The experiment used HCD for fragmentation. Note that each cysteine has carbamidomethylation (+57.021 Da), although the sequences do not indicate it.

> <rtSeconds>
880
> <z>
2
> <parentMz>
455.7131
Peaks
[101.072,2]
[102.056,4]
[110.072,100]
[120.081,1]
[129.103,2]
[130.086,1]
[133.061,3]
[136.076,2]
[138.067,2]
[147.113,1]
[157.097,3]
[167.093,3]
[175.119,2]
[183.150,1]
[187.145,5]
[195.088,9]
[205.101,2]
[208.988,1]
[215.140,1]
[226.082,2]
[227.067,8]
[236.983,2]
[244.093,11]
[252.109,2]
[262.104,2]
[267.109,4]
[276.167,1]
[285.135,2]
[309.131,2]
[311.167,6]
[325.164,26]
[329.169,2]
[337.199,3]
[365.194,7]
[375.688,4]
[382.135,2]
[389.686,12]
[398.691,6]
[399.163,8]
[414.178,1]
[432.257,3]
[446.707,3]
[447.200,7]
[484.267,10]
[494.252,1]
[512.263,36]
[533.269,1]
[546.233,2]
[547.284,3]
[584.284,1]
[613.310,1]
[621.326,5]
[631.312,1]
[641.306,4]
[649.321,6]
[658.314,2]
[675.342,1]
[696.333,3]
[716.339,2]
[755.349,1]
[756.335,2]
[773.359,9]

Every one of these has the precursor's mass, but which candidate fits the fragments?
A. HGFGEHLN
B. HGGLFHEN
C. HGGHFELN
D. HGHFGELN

Answer B: HGGLFHEN.

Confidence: confident, 99%
Peak annotations: imm. E (102.056), imm. H (110.072), imm. F (120.081), y1 (133.061), a2 (167.093), b2 (195.088), y2-18 (244.093), b3 (252.109), y2 (262.104), internal HE (267.109), internal FH (285.135), b6^2 (325.164), a4 (337.199), b4 (365.194), y3-17 (382.135), b7^2 (389.686), y3 (399.163), internal FHE (414.178), prec-18^2 (446.707), prec-17^2 (447.200), a5 (484.267), b5-18 (494.252), b5 (512.263), y4 (546.233), a6 (621.326), b6-18 (631.312), y5-18 (641.306), b6 (649.321), y6 (716.339), y7-18 (755.349), y7-17 (756.335), y7 (773.359)